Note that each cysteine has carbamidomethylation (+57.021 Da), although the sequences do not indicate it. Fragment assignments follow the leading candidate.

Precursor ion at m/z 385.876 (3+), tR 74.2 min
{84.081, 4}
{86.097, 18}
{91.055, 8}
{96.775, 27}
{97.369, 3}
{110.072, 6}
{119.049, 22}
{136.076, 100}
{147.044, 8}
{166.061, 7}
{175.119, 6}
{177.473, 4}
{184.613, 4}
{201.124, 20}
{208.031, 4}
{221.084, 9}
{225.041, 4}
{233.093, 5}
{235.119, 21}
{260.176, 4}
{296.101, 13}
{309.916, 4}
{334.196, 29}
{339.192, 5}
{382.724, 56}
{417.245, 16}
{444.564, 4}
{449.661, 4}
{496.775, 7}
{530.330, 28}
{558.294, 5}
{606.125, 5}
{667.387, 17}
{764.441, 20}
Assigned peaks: 175.12 [y1 +R], 417.25 [y3 +LE], 530.33 [y4 +L], 667.39 [y5 +H], 334.20 [y5 2+], 764.44 [y6 +P], 382.72 [y6 2+], 496.78 [y8 2+ +DL], 235.12 [int PH], 86.10 [L/I immonium], 110.07 [H immonium], 136.08 [Y immonium]
Best match: YDLPHLLER
Confidence in the match: 99%
PTMs: none
Elemental formula: C53H82N14O15
Bond coverage: 6 of 8
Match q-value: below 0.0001
Protein match: NAD-dependent protein deacetylase (cobB, O07595)
Protein positions: 133-141
Neutral mass: 1154.606 Da

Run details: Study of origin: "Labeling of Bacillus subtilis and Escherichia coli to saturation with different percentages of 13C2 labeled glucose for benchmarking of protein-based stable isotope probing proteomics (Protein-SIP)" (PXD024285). Organisms in this study: Escherichia coli and Bacillus subtilis subsp. subtilis 6051-HGW. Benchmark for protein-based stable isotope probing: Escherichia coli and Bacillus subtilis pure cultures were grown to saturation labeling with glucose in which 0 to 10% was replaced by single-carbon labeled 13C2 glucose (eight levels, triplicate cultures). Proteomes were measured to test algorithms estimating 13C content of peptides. The digesting enzyme was trypsin. Tandem mass spectra were obtained on Q Exactive Plus by means of HCD fragmentation.